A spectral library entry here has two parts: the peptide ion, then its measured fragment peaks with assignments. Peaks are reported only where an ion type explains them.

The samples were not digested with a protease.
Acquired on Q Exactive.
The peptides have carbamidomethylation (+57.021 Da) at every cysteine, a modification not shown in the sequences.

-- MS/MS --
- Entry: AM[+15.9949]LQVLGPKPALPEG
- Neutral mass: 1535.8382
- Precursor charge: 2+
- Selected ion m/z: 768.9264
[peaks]
141.10=1.48 = int. PA-CO
155.08=2.43 = b2-CH4SO
169.10=3.31 = int. PA
187.07=9.53 = y2-H2O
199.11=16.46 = int. PE-CO
200.14=1.76 = int. QV-CO
205.08=6.25 = y2
219.08=34.91 = b2
226.15=11.80 = int. PK
227.10=34.81 = int. PE
228.13=1.81 = int. QV
242.15=7.60 = int. LQ
268.17=2.23 = b3-CH4SO
282.18=7.59 = int. PAL
284.12=6.65 = y3-H2O
302.13=100.00 = y3
332.16=16.85 = b3
341.22=7.31 = int. LQV
389.18=7.42 = int. M[+15.9949]LQ
396.26=2.03 = int. LGPK
415.22=2.32 = y4
460.22=11.46 = b4
495.29=5.72 = b5-CH4SO
507.33=13.90 = int. PKPAL
559.29=13.45 = b5
583.31=15.01 = y6
608.38=3.28 = b6-CH4SO
672.37=3.26 = b6
729.39=2.87 = b7
790.45=5.94 = y8-H2O
808.46=12.27 = y8
865.48=31.67 = y9
978.56=30.40 = y10
1077.62=12.82 = y11
1171.72=10.33 = b12-CH4SO
1235.72=10.37 = b12
1318.77=5.84 = y13
Reliability: near certain

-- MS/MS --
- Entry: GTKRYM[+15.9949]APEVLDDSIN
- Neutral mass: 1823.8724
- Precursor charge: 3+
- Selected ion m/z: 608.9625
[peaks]
229.12=30.68 = y2-NH3
246.14=24.67 = y2
270.15=4.90 = b3-NH3
298.14=15.72 = int. APE
300.08=24.26 = int. DDS-H2O
318.09=20.37 = int. DDS
326.17=52.86 = int. PEV
344.15=19.55 = int. LDD
397.21=6.76 = int. APEV
431.18=5.96 = y4-NH3
525.76=50.37 = b9^2+
554.28=34.70 = int. PEVLD
566.28=21.90 = b10-H2O^2+
575.29=100.00 = b10^2+
631.83=52.37 = b11^2+
669.31=10.75 = int. PEVLDD
689.34=51.14 = b12^2+
746.86=47.80 = b13^2+
753.37=11.66 = b6
760.41=8.92 = b7-CH4SO
781.37=28.16 = b14-H2O^2+
790.38=31.44 = b14^2+
796.41=20.92 = a7
824.41=51.28 = b7
986.50=11.22 = b9-CH4SO
1050.50=27.81 = b9
1085.57=9.24 = b10-CH4SO
1149.57=29.79 = b10
1262.66=9.75 = b11
Reliability: near certain